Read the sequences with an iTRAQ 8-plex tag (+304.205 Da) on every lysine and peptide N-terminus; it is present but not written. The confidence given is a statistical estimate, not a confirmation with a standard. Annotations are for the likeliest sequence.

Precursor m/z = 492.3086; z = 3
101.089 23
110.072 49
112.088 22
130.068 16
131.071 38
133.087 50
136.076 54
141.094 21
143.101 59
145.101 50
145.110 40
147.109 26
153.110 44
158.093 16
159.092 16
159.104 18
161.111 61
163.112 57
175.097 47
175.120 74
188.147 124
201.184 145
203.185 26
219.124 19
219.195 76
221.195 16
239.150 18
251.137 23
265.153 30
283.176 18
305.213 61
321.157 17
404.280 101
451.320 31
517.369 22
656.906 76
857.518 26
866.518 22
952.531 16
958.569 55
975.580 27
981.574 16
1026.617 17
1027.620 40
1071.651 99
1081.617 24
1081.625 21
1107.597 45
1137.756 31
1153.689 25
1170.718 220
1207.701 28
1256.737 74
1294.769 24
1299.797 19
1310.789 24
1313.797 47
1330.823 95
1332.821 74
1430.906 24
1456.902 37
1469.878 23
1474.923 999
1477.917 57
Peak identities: 1474.923: precursor | 404.280: b1 | 1071.651: y6 | 175.120: y1 | 305.213: tag ion | 958.569: y5 | 136.076: imm(Y) | 1137.756: b5 | 857.518: y4 | 112.088: imm(R-17) | 517.369: b2 | 321.157: y2-17 | 158.093: y1-17
Interpretation: VLTSKYR
Assignment confidence: fairly high, 85%
Alternatives: none
Modified residues: only the fixed ones
Chemical formula: C53[13C]14H115N17[15N]2O17
Theoretical neutral mass: 1473.9129 Da
Share of listed intensity explained: 42%
Backbone bonds with an ion: 5 of 6
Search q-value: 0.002
Precursor neutral mass: 1473.904 Da
Peptide ends: one end was not made by the enzyme
Order taken from the database: S4-K5

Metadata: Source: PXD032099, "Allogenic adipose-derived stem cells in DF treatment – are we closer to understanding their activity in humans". Sample organism: Homo sapiens. Recorded for this sample: material: wound scraping; clinical group: neuropathic diabetic foot ulcer. The proteins were cleaved with trypsin. What were the spectra measured on? Q Exactive. Fragments with a clear isotope pattern were recalculated as singly charged ions.